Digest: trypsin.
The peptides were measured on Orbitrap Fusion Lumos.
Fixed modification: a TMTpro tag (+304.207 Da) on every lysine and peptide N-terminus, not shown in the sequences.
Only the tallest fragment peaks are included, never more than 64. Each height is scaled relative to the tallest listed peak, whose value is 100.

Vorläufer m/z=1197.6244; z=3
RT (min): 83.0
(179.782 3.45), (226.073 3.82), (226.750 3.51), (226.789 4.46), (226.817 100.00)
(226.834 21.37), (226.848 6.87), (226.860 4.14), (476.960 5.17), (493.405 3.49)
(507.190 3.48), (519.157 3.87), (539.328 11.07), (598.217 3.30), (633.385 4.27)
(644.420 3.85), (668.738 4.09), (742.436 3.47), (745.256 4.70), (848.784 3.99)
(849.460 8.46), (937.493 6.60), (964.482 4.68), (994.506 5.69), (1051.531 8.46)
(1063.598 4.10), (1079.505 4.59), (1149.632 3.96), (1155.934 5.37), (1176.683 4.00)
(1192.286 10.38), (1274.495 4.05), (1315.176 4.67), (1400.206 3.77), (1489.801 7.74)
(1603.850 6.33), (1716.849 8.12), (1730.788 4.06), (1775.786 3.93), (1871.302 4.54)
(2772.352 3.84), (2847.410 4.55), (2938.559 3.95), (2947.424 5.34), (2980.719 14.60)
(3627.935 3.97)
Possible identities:
1) SQLTDDDSQFKNNPSELTIFYPAVPR, 90%
PTMs: only the fixed ones; Elemental formula: C148[13C]14H250N36[15N]4O51; Share of listed intensity explained: 23%; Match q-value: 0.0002; Stretches of unproven order: S1-L3, T4-D5, S8-K11, P14-E16, I19-Y21, P22-R26
Marked peaks:
(179.782 3.45) ?, (226.073 3.82) ?, (226.750 3.51) ?, (226.789 4.46) ?, (226.817 100.00) ?
(226.834 21.37) ?, (226.848 6.87) ?, (226.860 4.14) ?, (476.960 5.17) ?, (493.405 3.49) ?
(507.190 3.48) ?, (519.157 3.87) ?, (539.328 11.07) y5, (598.217 3.30) ?, (633.385 4.27) b3
(644.420 3.85) ?, (668.738 4.09) ?, (742.436 3.47) ?, (745.256 4.70) ?, (848.784 3.99) ?
(849.460 8.46) b5, (937.493 6.60) b11++, (964.482 4.68) b6, (994.506 5.69) b12++, (1051.531 8.46) b13++
(1063.598 4.10) y9, (1079.505 4.59) b7, (1149.632 3.96) ?, (1155.934 5.37) ?, (1176.683 4.00) y10
(1192.286 10.38) ?, (1274.495 4.05) ?, (1315.176 4.67) b18++, (1400.206 3.77) ?, (1489.801 7.74) y13
(1603.850 6.33) y14, (1716.849 8.12) ?, (1730.788 4.06) ?, (1775.786 3.93) ?, (1871.302 4.54) ?
(2772.352 3.84) ?, (2847.410 4.55) ?, (2938.559 3.95) ?, (2947.424 5.34) ?, (2980.719 14.60) ?
(3627.935 3.97) ?